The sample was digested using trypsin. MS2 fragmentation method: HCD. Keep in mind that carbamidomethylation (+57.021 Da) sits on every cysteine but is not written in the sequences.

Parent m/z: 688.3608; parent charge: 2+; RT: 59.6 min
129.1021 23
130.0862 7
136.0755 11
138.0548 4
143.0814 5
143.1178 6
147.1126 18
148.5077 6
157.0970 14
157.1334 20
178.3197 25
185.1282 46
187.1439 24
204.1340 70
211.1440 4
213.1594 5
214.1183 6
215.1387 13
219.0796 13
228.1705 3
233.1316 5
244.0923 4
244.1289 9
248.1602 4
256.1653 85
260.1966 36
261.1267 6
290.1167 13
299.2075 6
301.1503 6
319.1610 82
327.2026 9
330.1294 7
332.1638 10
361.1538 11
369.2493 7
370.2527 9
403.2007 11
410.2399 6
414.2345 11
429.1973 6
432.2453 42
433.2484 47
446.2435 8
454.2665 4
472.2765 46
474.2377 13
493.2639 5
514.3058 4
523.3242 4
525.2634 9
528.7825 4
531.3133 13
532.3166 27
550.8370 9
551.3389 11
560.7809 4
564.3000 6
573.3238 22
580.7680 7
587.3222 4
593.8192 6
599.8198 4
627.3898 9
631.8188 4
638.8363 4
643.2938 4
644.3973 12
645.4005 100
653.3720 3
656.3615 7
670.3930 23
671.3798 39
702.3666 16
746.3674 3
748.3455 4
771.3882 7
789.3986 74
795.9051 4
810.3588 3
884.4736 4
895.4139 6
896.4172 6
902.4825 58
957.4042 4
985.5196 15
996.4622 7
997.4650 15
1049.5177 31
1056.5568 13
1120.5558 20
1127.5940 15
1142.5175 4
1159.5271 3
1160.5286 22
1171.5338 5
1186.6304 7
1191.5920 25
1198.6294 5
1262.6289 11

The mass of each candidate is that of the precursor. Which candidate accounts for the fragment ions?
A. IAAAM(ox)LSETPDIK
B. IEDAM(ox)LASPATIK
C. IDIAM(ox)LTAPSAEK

A, i.e. IAAAM(ox)LSETPDIK.

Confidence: 0.99
Interpreted peaks:
- y1-H2O, 129.1021
- y1-NH3, 130.0862
- y1, 147.1126
- a2, 157.1334
- b2, 185.1282
- int. AAA, 214.1183
- a3, 228.1705
- b3, 256.1653
- y2, 260.1966
- int. AAM(ox), 290.1167
- a4, 299.2075
- b4, 327.2026
- int. AM(ox)L, 332.1638
- int. AAAM(ox), 361.1538
- int. AAM(ox)L, 403.2007
- b5-CH4SO, 410.2399
- a5, 446.2435
- y4-H2O, 454.2665
- y4, 472.2765
- b5, 474.2377
- y9-CH4SO^2, 493.2639
- b6-CH4SO, 523.3242
- y9^2, 525.2634
- y10-CH4SO^2, 528.7825
- y10^2, 560.7809
- y5, 573.3238
- b6, 587.3222
- y12-CH4SO^2, 599.8198
- y12^2, 631.8188
- precursor-CH4SO^2, 656.3615
- y6, 702.3666
- y7-H2O, 771.3882
- y7, 789.3986
- y8-H2O, 884.4736
- y8, 902.4825
- y9-CH4SO, 985.5196
- y9, 1049.5177
- y10-CH4SO, 1056.5568
- y10, 1120.5558
- y11-CH4SO, 1127.5940
- y11, 1191.5920
- y12-CH4SO, 1198.6294
- y12, 1262.6289